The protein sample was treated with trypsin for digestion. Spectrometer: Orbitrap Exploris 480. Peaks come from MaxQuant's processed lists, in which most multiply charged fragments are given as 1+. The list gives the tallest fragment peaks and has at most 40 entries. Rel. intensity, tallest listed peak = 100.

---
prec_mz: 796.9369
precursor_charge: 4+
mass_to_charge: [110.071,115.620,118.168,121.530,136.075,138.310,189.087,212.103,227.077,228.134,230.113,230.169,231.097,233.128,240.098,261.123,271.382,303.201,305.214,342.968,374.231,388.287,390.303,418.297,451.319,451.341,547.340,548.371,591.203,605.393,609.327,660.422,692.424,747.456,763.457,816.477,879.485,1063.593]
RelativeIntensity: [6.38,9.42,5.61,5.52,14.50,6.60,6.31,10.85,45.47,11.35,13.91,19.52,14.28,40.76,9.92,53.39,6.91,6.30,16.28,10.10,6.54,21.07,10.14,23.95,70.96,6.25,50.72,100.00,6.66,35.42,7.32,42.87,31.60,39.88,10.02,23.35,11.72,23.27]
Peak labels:
| m/z | ion |
|---|---|
| 451.319 | y1 |
| 548.371 | y2 |
| 605.393 | y3 |
| 303.201 | y3++ |
| 692.424 | y4 |
| 763.457 | y5 |
| 418.297 | b1 |
| 547.340 | b2 |
| 660.422 | b3 |
| 747.456 | b4 |
| 1063.593 | b7 |
| 816.477 | b5-H2O |
| 390.303 | a1 |
| 189.087 | int(ST) |
| 212.103 | int(TQ-H2O) |
| 228.134 | int(IN) |
| 230.113 | int(TQ) |
| 231.097 | int(TE) |
| 233.128 | int(PY-CO) |
| 261.123 | int(PY) |
| 136.075 | imm Y |
| 305.214 | cleaved tag |
Likeliest peptide: [TMTpro]-IELSSTQQTEINLPYITADASGPK[TMTpro] [strong, 90%]
Formula: C128[13C]14H232N30[15N]4O47
Monoisotopic mass: 3183.7160 Da
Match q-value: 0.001